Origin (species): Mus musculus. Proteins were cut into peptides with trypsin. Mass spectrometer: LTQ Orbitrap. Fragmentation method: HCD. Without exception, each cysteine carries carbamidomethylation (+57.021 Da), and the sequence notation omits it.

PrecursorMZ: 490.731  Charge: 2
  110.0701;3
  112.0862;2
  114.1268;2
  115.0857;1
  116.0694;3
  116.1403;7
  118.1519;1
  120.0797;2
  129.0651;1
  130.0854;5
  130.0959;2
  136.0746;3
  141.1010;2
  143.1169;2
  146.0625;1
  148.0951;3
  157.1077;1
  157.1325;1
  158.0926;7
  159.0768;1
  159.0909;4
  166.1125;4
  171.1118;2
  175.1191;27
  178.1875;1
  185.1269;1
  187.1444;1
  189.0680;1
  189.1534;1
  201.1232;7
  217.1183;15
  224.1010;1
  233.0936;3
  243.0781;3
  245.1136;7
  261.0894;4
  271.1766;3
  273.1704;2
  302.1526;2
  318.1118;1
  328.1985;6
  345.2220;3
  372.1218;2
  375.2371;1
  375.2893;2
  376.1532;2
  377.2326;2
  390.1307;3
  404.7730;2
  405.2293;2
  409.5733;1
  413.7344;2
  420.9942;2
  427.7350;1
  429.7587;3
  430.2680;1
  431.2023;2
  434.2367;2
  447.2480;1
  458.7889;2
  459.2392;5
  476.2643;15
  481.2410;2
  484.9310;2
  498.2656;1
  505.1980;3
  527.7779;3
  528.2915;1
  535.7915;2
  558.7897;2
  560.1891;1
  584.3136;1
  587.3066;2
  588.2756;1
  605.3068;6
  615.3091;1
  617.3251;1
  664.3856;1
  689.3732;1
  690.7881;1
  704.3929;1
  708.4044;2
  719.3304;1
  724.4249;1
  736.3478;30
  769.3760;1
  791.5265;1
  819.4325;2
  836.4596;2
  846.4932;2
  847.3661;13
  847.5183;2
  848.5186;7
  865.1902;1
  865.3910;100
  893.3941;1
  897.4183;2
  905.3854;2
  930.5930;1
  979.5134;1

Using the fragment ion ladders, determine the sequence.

The precursor has m/z 490.731 and charge 2+, which gives a neutral mass of 979.447 Da.

y series | from C-terminus | start H2O + H+ (19.018):
y1 175.1191: +156.1013 = R
y3 345.2220: +170.1029 = maybe A + V, or G + L/I; order not shown
y4 476.2643: +131.0423 = M
y5 605.3068: +129.0425 = E
y6 736.3478: +131.0410 = M
y7 865.3910: +129.0432 = E
From the end of the y ladder to the whole peptide (MH+): 115.06 = S with the terminal +28.03

b ions: N-terminus first, starting mass one proton (1.007):
b1 116.0694: +115.0621 = S with the terminal +28.03
b2 245.1136: +129.0442 = E
b3 376.1532: +131.0396 = M
b4 505.1980: +129.0448 = E

Partial sequence: (+28.03)-SEMEM(170.1029 Da)R.

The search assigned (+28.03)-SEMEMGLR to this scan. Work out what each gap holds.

GL accounts for the 170.1029 gap (calc. 170.106).
The whole peptide comes to 979.447 Da, against 979.447 measured.

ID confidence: 0.90
Peak annotations: 175.1191 is y1 | 345.2220 is y3 | 476.2643 is y4 | 605.3068 is y5 | 736.3478 is y6 | 865.3910 is y7 | 116.0694 is b1 | 245.1136 is b2 | 376.1532 is b3 | 505.1980 is b4 | 157.1077 is y1-H2O | 158.0926 is y1-NH3 | 271.1766 is y2-NH3 | 328.1985 is y3-NH3 | 459.2392 is y4-NH3 | 588.2756 is y5-NH3 | 217.1183 is a2 | 143.1169 is int GL-CO | 171.1118 is int GL | 189.0680 is int MG | 233.0936 is int EM-CO | 243.0781 is int EM-H2O | 261.0894 is int EM | 302.1526 is int MGL | 318.1118 is int EMG | 372.1218 is int EME-H2O | 390.1307 is int EME | 112.0862 is imm R-NH3